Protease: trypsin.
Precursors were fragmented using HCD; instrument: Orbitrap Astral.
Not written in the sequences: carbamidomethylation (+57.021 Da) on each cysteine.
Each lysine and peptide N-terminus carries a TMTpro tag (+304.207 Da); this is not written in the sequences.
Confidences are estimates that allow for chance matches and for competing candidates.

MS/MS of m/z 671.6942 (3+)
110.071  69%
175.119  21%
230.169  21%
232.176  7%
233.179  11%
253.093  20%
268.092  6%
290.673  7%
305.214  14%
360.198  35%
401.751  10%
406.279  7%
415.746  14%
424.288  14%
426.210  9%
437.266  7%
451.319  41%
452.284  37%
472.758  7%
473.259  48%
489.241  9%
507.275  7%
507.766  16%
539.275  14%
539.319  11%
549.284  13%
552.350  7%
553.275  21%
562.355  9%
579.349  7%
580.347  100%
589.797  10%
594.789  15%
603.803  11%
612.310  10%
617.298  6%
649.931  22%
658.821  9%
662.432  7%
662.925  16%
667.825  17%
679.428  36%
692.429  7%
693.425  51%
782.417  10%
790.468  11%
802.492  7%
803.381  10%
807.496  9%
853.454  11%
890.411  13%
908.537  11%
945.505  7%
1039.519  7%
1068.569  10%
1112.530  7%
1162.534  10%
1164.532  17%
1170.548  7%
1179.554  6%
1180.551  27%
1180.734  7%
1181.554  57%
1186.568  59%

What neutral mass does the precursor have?
In daltons, 2012.061, from (m/z − 1.00728) × 3.

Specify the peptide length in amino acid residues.
The peptide has 11 residues.

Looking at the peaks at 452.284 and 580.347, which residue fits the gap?
That is a gap of 128.063, so it matches glutamine (Q) (residue mass 128.059).

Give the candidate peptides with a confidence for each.
* FQLHDCTQVEK - 99%

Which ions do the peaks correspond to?
451.319: y1, 679.428: y3, 807.496: y4, 908.537: y5, 1068.569: y6, 452.284: b1, 580.347: b2, 693.425: b3, 415.746: b4++, 945.505: b5, 473.259: b5++, 553.275: b6++, 603.803: b7++, 667.825: b8++, 562.355: y2-H2O, 790.468: y4-NH3, 594.789: b7-H2O++, 658.821: b8-H2O++, 424.288: a1, 552.350: a2, 253.093: internal HD, 110.071: Imm-H, 305.214: intact tag